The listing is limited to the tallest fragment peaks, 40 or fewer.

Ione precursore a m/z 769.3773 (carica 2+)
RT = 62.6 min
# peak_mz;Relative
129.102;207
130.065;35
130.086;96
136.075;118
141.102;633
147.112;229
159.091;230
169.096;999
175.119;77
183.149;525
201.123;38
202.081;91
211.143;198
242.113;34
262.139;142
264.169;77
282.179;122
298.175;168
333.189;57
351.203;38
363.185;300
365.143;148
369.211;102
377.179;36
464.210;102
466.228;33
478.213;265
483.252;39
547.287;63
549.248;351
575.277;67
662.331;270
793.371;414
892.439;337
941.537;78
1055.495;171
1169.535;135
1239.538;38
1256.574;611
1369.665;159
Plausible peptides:
#1 APISNYVMLADTDK (confidence 0.99)
Monoisotopic mass: 1536.7494 Da
Mass error: -6.1 ppm
Bonds covered: 12 of 13
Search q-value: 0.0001
Species: Mus musculus
Stretches of unproven order: A1-P2
Annotated peaks: 169.096: b2, 141.102: a2, 1256.574: y11, 183.149: int PI-CO, 793.371: y7, 549.248: y5, 892.439: y8, 363.185: y3, 662.331: y6, 478.213: y4, 147.112: y1, 129.102: y1-H2O, 211.143: int PI, 1055.495: y9, 298.175: int PIS, 1369.665: y12, 365.143: int SNY, 262.139: y2, 1169.535: y10, 282.179: b3, 136.075: immonium Y, 369.211: b4, 464.210: int SNYV, 130.086: y1-NH3, 202.081: int SN, 264.169: b3-H2O, 575.277: int PISNY, 483.252: b5, 1239.538: y11-NH3, 351.203: b4-H2O, 201.123: int IS, 377.179: int NYV, 466.228: b5-NH3

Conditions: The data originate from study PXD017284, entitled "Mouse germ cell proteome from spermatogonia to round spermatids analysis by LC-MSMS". The sample was prepared from Mus musculus. Proteolysis was carried out with trypsin. The measurements used Q Exactive HF as the mass spectrometer and HCD for fragmentation.